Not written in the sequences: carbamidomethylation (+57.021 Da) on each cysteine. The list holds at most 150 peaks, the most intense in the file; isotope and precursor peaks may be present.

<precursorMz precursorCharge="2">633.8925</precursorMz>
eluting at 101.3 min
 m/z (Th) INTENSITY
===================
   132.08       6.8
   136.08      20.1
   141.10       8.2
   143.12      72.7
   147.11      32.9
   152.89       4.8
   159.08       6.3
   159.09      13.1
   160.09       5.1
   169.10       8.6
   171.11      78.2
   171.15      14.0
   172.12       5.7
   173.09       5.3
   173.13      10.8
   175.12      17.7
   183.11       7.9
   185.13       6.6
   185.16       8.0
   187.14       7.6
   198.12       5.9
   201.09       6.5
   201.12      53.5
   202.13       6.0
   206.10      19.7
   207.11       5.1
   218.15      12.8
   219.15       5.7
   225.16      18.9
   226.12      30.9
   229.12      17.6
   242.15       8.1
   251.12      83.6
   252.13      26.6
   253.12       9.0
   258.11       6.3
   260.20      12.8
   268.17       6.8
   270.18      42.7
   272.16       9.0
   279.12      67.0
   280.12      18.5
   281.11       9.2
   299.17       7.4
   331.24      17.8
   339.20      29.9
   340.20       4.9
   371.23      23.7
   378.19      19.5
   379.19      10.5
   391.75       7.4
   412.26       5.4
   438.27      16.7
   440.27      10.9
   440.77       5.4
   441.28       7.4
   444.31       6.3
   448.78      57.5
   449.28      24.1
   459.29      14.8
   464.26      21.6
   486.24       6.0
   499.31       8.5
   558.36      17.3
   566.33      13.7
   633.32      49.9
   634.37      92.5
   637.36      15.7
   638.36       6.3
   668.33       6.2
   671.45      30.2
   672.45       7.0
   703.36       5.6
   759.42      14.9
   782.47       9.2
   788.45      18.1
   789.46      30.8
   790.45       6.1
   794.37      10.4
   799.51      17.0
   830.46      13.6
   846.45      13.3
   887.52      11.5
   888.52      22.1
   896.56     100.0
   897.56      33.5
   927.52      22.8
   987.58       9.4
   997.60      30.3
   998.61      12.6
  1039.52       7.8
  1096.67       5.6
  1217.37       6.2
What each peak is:
143.12	a2
147.11	y1
171.11	b2
172.12	b2 isotope
260.20	y2
270.18	b3
299.17	internal VQA
331.24	y3
339.20	internal PQL
371.23	b4
438.27	internal PQLV
440.27	y8-NH3 2+
440.77	y8-NH3 2+ isotope
441.28	y4-H2O
448.78	y8 2+
449.28	y8 2+ isotope
459.29	y4
499.31	y9 2+
558.36	y5
566.33	internal PQLVQ
637.36	internal PQLVQA
638.36	internal PQLVQA isotope
671.45	y6
672.45	y6 isotope
782.47	y7-NH3
799.51	y7
896.56	y8
897.56	y8 isotope
997.60	y9
998.61	y9 isotope
1096.67	y10
Assignment: GLVTPQLVQALK (almost certain)
Molecular formula: C58H103N15O16
Error: -0.2 ppm
Share of listed intensity explained: 43%
Bond coverage: 10 of 11
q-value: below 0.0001
Protein: Glutathione hydrolase proenzyme (ggt, Q1LPS0)
Position in protein: 597-608
Order taken from the database: G1-L2

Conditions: The sample originates from Cupriavidus metallidurans CH34. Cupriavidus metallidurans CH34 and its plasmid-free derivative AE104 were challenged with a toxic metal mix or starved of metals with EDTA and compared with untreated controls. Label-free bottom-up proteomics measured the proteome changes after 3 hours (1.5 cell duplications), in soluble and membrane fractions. Experimental condition: medium: Tris-buffered mineral salt medium with sodium gluconate. The digest was prepared with trypsin. Spectra were acquired by HCD fragmentation; the instrument was Orbitrap Exploris 480.